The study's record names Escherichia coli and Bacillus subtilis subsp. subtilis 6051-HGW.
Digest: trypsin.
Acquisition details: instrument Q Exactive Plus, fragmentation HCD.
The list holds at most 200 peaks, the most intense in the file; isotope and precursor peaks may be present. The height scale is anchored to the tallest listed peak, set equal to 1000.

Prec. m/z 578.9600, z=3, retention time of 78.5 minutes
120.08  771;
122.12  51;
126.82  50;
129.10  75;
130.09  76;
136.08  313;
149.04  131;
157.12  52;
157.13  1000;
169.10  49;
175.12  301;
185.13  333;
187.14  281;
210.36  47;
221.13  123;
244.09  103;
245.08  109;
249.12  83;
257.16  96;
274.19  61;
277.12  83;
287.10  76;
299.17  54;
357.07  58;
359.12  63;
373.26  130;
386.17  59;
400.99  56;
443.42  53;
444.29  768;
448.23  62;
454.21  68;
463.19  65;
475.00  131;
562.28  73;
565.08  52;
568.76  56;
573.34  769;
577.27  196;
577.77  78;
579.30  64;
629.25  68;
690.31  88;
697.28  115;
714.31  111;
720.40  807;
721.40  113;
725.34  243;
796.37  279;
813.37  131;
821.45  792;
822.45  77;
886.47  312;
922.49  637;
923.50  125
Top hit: AINEDGNVTTFEAVVR [0.99]
Formula: C74H119N21O27; Calculated monoisotopic mass: 1733.8584 Da; Error: -0.1 ppm; Matched intensity: 72%; Cleavages seen: 11 of 15; Species: Bacillus subtilis; Measured neutral mass: 1733.858 Da
Ions assigned:
- y1, 175.12
- y2, 274.19
- y3, 373.26
- y4, 444.29
- y5, 573.34
- y6, 720.40
- y7, 821.45
- y8, 922.49
- b2, 185.13
- b3, 299.17
- b7, 714.31
- b8, 813.37
- y2-17, 257.16
- b7-17, 697.28
- a2, 157.13
- int TF-28, 221.13
- int NE, 244.09
- int ED, 245.08
- int TF, 249.12
- int FE, 277.12
- int DGN, 287.10
- int NED, 359.12
- int DGNV, 386.17
- Imm-F, 120.08
- y6 iso1, 721.40
- y7 iso1, 822.45
- y8 iso1, 923.50